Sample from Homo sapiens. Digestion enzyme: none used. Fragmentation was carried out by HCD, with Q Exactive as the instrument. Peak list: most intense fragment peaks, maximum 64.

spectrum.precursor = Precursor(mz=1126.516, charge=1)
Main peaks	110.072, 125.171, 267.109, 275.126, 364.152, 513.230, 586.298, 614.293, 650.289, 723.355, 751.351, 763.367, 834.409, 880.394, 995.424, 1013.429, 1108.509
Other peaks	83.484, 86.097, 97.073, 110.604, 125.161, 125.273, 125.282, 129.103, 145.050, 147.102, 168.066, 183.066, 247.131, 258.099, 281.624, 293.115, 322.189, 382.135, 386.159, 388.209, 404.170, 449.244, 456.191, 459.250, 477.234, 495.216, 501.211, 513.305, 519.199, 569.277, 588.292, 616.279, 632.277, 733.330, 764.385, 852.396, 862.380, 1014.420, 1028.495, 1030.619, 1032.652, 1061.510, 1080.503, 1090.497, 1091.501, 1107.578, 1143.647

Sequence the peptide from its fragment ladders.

With m/z 1126.516 and charge 1+, the precursor has a neutral mass of 1125.509 Da.

In the y series, reading runs from the C-terminus and begins at water plus a proton (19.018):
y2 247.131: +228.113 = possibly D + L/I, or E + V, or M + P
y4 513.230: +266.099 = possibly E + H
y5 650.289: +137.059 = H
y6 763.367: +113.078 = L/I
y7 834.409: +71.042 = A
Intact peptide (MH+) less the final y ion: 292.11 = possibly E + Y

The b-ion series, read from the N-terminus, with a start of 1.007 (one proton):
b2 293.115: +292.108 = possibly E + Y
b3 364.152: +71.037 = A
b4 477.234: +113.082 = L/I
b5 614.293: +137.059 = H
b6 751.351: +137.058 = H
b7 880.394: +129.043 = E
b8 995.424: +115.030 = D
From the last b ion to the whole peptide (MH+ - H2O): 113.08 = L/I

These steps get as far as (292.108 Da)ALHHEDL, leaving the gaps open. Each L may be isoleucine.

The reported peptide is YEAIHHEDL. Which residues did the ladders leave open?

The gap of 292.108 is YE, calculated 292.106.
The peptide's calculated mass is 1125.509 Da.

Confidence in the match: 99%
Fragment matches: 247.131 is y(2), 513.230 is y(4), 650.289 is y(5), 763.367 is y(6), 834.409 is y(7), 293.115 is b(2), 364.152 is b(3), 477.234 is b(4), 614.293 is b(5), 751.351 is b(6), 880.394 is b(7), 995.424 is b(8), 495.216 is y(4)-H2O, 632.277 is y(5)-H2O, 862.380 is b(7)-H2O, 586.298 is a(5), 723.355 is a(6), 852.396 is a(7), 1108.509 is precursor-H2O, 267.109 is internal HE, 275.126 is internal HH, 322.189 is internal AIH, 382.135 is internal HED, 386.159 is internal HHE-H2O, 388.209 is internal IHH, 404.170 is internal HHE, 86.097 is L/I immonium, 110.072 is H immonium